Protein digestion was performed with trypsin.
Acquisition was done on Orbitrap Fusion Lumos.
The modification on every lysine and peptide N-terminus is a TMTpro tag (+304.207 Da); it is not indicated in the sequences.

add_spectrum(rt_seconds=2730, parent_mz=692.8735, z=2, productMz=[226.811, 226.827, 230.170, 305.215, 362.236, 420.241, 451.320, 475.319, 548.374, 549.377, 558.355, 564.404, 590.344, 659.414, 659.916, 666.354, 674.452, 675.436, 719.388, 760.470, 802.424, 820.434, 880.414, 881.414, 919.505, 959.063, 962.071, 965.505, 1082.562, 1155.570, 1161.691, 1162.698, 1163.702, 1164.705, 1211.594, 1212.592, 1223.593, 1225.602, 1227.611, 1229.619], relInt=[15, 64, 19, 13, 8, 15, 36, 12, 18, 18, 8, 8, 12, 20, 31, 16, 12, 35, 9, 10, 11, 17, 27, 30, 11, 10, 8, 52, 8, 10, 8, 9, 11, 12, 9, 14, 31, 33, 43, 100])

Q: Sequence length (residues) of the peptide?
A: 9 residues long.

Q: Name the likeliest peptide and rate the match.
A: DAVETVYQR (0.99)

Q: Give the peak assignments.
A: 666.354 (y5); 965.505 (y8); 420.241 (b1); 590.344 (b3); 719.388 (b4); 820.434 (b5); 919.505 (b6); 1082.562 (b7); 802.424 (b5-H2O); 305.215 (cleaved tag)